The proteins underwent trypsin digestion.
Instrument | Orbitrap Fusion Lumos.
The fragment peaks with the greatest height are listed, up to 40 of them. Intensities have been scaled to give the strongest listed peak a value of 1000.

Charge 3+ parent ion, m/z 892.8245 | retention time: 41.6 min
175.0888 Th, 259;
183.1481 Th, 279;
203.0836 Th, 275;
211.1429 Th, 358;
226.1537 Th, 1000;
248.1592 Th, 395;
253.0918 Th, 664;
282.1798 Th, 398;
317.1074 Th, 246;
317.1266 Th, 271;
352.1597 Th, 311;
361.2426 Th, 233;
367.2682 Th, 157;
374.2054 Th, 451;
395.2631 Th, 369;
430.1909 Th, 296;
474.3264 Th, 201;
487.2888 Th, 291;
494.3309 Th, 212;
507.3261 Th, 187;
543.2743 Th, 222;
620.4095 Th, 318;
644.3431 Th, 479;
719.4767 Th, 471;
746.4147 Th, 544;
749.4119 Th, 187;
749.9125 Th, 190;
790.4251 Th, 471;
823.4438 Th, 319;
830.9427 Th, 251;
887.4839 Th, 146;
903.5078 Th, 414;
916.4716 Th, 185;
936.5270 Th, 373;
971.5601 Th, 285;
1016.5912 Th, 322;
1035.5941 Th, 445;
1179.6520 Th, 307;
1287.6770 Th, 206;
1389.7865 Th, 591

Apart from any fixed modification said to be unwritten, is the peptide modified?
None.

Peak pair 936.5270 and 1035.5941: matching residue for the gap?
A gap of 99.0671 fits valine (V), residue mass 99.0684.

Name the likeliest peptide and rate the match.
* MANPKPLAIVHDPLYIISNDLLTK (confident, 99%)

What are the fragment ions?
a2 (175.0888), int. PL-CO (183.1481), b2 (203.0836), int. PL (211.1429), int. PK (226.1537), y2 (248.1592), int. HD (253.0918), int. PLA (282.1798), int. SND (317.1074), b3 (317.1266), int. VHD (352.1597), y3 (361.2426), int. PLY (374.2054), int. PLAI (395.2631), int. ISND (430.1909), y4 (474.3264), int. PLYI (487.2888), int. PLAIV (494.3309), int. PKPLA (507.3261), int. PKPLAI (620.4095), b12²⁺ (644.3431), b14²⁺ (749.4119), b14²⁺+i (749.9125), y7 (790.4251), b8 (823.4438), b15²⁺ (830.9427), b16²⁺ (887.4839), y8 (903.5078), b9 (936.5270), y9 (1016.5912), b10 (1035.5941), y10 (1179.6520), b12 (1287.6770), y12 (1389.7865)

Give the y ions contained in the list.
y2, y3, y4, y7, y8, y9, y10 and y12.

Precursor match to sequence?
-7.6 ppm, based on a calculated m/z of 892.8313.

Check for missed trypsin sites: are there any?
The peptide contains none.

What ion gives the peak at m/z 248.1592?
The peak at m/z 248.1592 is the ion y2, which here means the last 2 residues (TK), charge 1+.